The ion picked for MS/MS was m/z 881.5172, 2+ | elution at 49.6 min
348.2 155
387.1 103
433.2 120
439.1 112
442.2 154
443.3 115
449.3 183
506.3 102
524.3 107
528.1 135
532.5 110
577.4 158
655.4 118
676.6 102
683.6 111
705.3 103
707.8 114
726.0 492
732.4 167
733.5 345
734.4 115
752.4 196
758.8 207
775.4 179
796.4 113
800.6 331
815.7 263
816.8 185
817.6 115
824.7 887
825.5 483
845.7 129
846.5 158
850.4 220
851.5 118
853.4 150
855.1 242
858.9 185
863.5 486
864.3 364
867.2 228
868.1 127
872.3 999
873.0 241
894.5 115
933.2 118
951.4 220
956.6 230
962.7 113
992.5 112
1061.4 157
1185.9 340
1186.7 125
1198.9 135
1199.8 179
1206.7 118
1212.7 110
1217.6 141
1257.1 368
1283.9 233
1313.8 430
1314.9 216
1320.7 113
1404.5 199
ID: IVVHGAGTAGVGIAELGIK
Est. probability: 0.99
PTMs: none | Formula: C79H136N22O23 | Monoisotopic mass: 1761.0149 Da | Explained intensity: 35% | Cleavages seen: 7 of 18 | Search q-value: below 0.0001 | Observed mass: 1761.020 Da | Order not shown by the fragments: I1-V3, G7-A9, G12-K19
Peaks accounted for:
* 449.3 = b4
* 506.3 = b5
* 577.4 = b6
* 726.0 = y16^2+
* 800.6 = y8
* 845.7 = b10-18
* 863.5 = b10
* 872.3 = precursor-18^2+
* 956.6 = y10
* 962.7 = b11
* 1185.9 = y13
* 1186.7 = y13 isotope
* 1257.1 = y14
* 1313.8 = y15
* 1314.9 = y15 isotope

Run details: Sample: Cutibacterium granulosum DSM 20700. Protease used: trypsin. Spectra were acquired by CID fragmentation; the instrument was Orbitrap Fusion Lumos. MS2 resolution: low (0.5 m/z tolerance).